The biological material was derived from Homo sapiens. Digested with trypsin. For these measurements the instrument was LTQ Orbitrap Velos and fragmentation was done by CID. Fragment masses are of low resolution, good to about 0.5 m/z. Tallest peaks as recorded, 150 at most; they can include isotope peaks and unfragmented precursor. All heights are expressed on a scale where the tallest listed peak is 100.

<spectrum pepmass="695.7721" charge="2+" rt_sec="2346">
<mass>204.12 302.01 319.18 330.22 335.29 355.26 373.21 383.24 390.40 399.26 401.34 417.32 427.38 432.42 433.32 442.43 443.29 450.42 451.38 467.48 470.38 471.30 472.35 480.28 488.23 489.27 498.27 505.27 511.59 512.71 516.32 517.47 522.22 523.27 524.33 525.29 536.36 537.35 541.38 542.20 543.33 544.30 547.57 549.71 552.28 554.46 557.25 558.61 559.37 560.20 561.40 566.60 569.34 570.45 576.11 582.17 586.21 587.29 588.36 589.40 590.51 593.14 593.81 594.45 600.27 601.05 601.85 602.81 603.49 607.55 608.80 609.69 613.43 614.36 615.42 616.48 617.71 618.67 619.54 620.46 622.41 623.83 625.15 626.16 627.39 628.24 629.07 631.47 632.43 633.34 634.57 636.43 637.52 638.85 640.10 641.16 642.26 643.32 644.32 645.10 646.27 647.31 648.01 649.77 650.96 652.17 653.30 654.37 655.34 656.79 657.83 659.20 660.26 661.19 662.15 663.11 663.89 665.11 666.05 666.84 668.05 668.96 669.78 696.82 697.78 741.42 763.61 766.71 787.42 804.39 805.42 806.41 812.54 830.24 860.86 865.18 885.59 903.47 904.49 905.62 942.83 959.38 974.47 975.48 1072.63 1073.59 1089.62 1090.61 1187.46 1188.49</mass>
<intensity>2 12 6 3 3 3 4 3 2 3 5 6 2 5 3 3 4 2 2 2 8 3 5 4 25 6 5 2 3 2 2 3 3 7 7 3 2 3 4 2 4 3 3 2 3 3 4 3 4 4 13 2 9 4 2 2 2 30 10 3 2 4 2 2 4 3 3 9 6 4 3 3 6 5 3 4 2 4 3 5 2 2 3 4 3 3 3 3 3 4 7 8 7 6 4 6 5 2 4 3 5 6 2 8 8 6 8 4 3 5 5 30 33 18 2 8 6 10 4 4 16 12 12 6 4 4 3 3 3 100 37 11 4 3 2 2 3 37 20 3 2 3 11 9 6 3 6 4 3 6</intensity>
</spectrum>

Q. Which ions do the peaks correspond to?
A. 204.12 (y2 +GK); 319.18 (y3 +D); 561.40 (y5 +EL); 804.39 (y6 +Y[Phospho]); 903.47 (y7 +V); 974.47 (y8 +A); 602.81 (y10^2 +DD); 302.01 (b3 +DAD); 488.23 (b5 +DA); 587.29 (b6 +V); 830.24 (b7 +Y[Phospho]); 959.38 (b8 +E); 543.33 (y5-H2O); 399.26 (b4-H2O); 569.34 (b6-H2O); 489.27 (b5+i); 570.45 (b6-H2O+i); 588.36 (b6+i); 805.42 (y6+i); 904.49 (y7+i)

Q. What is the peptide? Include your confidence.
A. DADDAVY[Phospho]ELDGK [high, 99%]